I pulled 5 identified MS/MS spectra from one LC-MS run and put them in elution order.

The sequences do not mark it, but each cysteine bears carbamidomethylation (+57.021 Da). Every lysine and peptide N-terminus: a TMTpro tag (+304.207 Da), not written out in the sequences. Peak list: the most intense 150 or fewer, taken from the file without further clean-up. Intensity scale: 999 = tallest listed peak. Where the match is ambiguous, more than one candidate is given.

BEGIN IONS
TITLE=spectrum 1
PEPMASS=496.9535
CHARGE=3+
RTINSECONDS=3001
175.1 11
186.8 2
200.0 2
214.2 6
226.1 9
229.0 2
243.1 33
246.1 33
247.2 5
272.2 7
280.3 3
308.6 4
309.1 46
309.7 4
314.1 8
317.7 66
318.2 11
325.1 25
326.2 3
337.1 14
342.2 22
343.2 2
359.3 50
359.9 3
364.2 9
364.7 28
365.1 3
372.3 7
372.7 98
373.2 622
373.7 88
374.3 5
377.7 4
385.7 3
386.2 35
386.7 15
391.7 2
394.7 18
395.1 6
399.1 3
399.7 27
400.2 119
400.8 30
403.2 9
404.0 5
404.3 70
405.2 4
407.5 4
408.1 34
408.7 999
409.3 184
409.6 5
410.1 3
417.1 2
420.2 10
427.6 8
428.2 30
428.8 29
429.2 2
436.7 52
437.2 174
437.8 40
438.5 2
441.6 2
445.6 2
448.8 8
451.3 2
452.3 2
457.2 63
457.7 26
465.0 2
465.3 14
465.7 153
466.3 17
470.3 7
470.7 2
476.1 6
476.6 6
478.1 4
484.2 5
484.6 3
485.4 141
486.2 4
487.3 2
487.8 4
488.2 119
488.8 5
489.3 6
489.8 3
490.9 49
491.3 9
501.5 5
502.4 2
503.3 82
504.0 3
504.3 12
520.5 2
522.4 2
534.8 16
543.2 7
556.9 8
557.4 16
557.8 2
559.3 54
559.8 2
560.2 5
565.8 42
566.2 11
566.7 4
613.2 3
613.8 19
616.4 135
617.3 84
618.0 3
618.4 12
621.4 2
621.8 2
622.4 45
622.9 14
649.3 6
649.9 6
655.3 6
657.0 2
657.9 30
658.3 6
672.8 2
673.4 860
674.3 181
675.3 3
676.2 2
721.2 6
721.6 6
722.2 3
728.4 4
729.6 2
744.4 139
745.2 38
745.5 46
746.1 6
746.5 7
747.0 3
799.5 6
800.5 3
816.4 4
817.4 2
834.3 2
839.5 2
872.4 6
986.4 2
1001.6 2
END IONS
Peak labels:
408.7 → b(5)^2+
673.4 → y(7)
373.2 → y(8)^2+
674.3 → y(7) isotope
465.7 → b(7)^2+
485.4 → b(2)-18 or y(10)-17^2+
744.4 → y(8)
616.4 → y(6)
488.2 → y(4)
503.3 → b(2)
404.3 → b(1)
559.3 → y(5)
436.7 → y(9)^2+
359.3 → y(3)
622.4 → b(10)^2+
565.8 → b(9)^2+
745.2 → y(8) isotope
246.1 → y(2)
657.9 → b(11)^2+
342.2 → y(3)-17
405.2 → b(1) isotope
Proposed sequence: VVNQAGGAEIAR
Match confidence: 0.99
Alternatives: none found

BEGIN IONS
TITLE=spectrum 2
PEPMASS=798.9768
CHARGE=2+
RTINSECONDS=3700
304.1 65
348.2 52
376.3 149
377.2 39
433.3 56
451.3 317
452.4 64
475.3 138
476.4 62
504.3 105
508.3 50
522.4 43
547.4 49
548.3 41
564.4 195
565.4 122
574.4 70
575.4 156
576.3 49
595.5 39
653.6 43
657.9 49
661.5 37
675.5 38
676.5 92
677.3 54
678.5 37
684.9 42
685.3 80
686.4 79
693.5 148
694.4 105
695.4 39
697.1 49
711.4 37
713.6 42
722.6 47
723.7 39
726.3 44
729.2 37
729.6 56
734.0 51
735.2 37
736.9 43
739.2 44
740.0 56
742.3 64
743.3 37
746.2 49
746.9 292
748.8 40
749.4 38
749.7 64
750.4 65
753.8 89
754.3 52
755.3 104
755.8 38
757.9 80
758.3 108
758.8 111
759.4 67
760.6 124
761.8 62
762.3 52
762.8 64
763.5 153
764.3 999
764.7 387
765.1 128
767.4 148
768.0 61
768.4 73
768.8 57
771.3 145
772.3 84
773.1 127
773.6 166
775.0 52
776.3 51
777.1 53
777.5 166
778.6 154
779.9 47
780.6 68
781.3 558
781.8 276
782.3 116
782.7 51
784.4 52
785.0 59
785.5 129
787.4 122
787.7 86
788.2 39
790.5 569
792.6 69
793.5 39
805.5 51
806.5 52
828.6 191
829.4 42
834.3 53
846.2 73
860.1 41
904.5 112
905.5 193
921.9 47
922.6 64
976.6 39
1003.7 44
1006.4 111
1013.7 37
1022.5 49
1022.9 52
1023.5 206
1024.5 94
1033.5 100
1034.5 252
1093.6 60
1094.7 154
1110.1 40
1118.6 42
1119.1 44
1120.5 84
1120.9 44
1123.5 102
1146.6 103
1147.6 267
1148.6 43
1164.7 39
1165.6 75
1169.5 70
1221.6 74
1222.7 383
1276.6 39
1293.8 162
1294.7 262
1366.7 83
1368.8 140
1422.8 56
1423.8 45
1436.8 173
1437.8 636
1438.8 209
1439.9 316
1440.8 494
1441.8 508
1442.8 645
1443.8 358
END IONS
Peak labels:
451.3 → y(1)
1147.6 → y(8)-17
564.4 → y(2)
575.4 → b(4)
376.3 → b(1)
693.5 → y(3)
787.4 → b(6)-18
904.5 → b(7)
504.3 → b(3)
1146.6 → b(9)
1033.5 → b(8)
676.5 → b(5) or y(3)-17
1221.6 → y(9)
792.6 → y(4)
452.4 → y(1) isotope
1093.6 → y(7)
348.2 → a(1)
805.5 → b(6)
576.3 → b(4) isotope
1022.5 → y(6)
1148.6 → y(8)-17 isotope
377.2 → b(1) isotope
793.5 → y(4) isotope
1164.7 → y(8)
Proposed sequence: AGAATEVELK
Match confidence: 0.90
Alternatives: none found

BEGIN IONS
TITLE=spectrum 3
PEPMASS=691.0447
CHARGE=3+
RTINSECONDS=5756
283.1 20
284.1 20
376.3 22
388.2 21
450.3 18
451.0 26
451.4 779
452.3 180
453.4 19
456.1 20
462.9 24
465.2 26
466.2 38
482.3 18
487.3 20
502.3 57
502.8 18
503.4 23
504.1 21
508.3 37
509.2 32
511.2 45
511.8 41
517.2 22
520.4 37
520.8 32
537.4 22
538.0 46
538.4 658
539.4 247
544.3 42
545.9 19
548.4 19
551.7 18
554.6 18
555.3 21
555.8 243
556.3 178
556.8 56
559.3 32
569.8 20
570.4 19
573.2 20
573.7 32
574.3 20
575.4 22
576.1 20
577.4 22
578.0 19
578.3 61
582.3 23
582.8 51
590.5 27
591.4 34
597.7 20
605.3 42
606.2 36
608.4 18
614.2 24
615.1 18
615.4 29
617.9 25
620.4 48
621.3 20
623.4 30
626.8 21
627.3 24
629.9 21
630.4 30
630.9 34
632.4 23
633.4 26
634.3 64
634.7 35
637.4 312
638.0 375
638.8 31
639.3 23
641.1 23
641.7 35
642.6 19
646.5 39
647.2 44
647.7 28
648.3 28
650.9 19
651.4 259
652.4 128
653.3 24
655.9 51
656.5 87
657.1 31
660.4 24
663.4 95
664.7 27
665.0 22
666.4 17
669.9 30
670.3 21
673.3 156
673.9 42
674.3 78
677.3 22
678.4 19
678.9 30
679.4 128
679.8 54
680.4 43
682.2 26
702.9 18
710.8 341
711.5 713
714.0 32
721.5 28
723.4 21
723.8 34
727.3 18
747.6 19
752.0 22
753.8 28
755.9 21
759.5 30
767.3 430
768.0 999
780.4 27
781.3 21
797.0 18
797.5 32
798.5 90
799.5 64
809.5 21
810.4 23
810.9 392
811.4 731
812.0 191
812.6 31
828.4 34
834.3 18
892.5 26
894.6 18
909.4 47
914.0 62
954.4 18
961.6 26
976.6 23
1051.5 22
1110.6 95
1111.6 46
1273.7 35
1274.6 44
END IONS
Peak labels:
451.4 → y(1)
538.4 → y(2)
767.3 → b(10)^2+
810.9 → b(11)^2+
710.8 → b(9)^2+
637.4 → b(8)^2+
651.4 → y(3)
539.4 → y(2) isotope
555.8 → b(7)^2+
452.3 → y(1) isotope
1110.6 → b(7)
663.4 → b(3)-17
798.5 → y(4)
1111.6 → b(7) isotope
1273.7 → b(8)
961.6 → y(5)
892.5 → b(5)-18
809.5 → b(4)
Proposed sequence: LDFETEAYFLSK
Match confidence: 0.99
Alternatives: none found

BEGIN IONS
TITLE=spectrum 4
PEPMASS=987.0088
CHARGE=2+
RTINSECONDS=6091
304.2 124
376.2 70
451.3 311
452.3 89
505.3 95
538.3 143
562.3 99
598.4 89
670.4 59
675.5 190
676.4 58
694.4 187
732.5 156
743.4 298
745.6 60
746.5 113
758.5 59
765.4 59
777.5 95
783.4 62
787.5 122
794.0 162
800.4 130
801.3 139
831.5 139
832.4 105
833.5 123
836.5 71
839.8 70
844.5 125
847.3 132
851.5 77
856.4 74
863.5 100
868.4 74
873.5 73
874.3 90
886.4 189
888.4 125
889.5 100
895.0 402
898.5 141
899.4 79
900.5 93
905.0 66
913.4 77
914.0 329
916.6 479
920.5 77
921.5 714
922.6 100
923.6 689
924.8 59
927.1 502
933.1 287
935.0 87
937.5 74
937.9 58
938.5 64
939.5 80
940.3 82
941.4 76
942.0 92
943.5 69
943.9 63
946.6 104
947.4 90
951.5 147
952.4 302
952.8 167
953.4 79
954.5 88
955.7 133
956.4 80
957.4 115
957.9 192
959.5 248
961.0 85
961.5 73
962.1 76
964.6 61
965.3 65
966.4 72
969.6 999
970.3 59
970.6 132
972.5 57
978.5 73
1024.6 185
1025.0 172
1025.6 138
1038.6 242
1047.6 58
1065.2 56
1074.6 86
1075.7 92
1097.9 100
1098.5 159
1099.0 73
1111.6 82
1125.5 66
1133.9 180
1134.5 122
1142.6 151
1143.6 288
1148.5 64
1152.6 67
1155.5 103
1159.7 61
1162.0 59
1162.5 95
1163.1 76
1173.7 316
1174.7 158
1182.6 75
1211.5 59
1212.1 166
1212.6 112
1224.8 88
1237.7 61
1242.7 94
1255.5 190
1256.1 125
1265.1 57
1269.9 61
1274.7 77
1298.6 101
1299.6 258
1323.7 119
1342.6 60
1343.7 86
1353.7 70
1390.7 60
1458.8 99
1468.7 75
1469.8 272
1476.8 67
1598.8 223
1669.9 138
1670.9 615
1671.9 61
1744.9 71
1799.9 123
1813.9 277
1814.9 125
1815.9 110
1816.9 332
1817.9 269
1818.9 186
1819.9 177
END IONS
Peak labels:
1173.7 → b(9)
675.5 → b(4)
1174.7 → b(9) isotope
732.5 → b(5)
1142.6 → y(9)
831.5 → b(6)
1669.9 → b(13)
800.4 → y(6)
888.4 → b(7)
304.2 → y(2)
1298.6 → y(11)
562.3 → b(3)
505.3 → b(2)
1242.7 → b(10)-18
1074.6 → b(8)
1468.7 → y(13)
376.2 → b(1)
1125.5 → y(9)-17
783.4 → y(6)-17
676.4 → b(4) isotope
Proposed sequence: AEGLGVGWVSFFDER
Match confidence: 0.90
Alternatives: none found

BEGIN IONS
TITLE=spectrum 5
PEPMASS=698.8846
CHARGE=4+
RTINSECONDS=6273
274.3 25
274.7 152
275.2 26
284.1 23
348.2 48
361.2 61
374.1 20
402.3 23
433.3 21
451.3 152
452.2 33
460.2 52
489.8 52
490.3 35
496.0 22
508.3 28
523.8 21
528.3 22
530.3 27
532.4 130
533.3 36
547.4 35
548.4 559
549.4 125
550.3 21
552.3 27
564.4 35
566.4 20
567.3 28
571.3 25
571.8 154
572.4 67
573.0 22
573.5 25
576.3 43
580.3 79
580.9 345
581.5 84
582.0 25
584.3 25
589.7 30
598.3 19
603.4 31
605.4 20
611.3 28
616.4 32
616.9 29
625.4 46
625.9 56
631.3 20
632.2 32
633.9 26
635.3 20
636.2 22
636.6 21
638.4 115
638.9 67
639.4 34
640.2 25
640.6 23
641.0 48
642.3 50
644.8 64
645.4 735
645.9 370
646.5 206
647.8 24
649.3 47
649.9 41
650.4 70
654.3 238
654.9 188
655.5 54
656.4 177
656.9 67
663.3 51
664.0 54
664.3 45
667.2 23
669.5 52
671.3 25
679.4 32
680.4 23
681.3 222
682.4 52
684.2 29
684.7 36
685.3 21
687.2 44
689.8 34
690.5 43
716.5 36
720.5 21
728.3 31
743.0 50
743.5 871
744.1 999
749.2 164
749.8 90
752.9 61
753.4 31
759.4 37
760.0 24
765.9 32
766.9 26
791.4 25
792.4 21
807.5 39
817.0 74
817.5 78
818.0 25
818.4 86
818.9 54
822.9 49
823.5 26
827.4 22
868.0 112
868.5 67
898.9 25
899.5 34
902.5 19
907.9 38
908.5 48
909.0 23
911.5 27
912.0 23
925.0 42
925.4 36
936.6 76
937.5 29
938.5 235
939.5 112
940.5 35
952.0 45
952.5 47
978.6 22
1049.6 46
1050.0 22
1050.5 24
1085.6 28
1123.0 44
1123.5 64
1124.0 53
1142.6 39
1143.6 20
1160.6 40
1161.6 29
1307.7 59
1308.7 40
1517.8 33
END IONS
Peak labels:
743.5 → y(10)^2+
645.4 → b(9)-18^2+
548.4 → y(2)
580.9 → b(8)^2+
654.3 → b(9)^2+
451.3 → y(1)
274.7 → y(2)^2+
532.4 → b(2)
549.4 → y(2) isotope
638.4 → y(8)^2+
1307.7 → b(9)
1308.7 → b(9) isotope
716.5 → b(4)
533.3 → b(2) isotope
452.2 → y(1) isotope
1517.8 → b(11)
978.6 → y(5)
Proposed sequence: QVPSLDDTFPLPEAPWFPK
Match confidence: 0.99
Alternatives: none found

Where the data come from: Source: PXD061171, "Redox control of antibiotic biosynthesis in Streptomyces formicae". Species of origin: Streptomyces formicae. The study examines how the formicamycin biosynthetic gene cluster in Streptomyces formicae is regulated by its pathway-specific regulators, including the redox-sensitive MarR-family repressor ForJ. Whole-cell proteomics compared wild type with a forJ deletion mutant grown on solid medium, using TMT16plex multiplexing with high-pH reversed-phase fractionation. The sample: material: whole-cell biomass; medium: SFM agar; time: 5 days growth. Enzymatic digestion was performed using trypsin. Measured on Orbitrap Eclipse (CID). Fragment tolerance: 0.5 m/z.